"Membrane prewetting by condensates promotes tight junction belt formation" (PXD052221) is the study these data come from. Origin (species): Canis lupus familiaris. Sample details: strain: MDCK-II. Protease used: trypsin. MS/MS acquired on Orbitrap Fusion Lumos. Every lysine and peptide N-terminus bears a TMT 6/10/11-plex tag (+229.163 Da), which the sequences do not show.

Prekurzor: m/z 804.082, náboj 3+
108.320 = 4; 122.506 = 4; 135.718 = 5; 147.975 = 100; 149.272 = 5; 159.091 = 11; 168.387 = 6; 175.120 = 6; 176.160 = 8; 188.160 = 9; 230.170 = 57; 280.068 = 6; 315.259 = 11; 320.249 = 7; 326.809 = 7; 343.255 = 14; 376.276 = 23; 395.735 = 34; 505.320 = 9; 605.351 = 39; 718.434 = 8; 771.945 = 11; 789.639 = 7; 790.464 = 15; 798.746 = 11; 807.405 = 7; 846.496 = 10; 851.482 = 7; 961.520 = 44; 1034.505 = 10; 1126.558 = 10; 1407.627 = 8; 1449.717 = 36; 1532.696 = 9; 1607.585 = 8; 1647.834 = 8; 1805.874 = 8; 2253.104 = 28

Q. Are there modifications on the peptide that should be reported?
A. No modification to report.

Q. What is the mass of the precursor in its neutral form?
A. 2409.224 Da = 3 × (m/z − 1.00728).

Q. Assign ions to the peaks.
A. [(376.276, "y(1)"), (505.320, "y(2)"), (790.464, "y(4)"), (395.735, "y(4)++"), (1449.717, "y(9)"), (1805.874, "y(12)"), (1034.505, "y(14)++"), (343.255, "b(1)"), (605.351, "b(3)"), (718.434, "b(4)"), (846.496, "b(5)"), (961.520, "b(6)"), (315.259, "a(1)"), (159.091, "imm W"), (230.170, "intact tag")]

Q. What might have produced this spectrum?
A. IFDLQDWTQEDEREK (confidence 99%)

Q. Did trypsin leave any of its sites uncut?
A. 1 missed: after R13.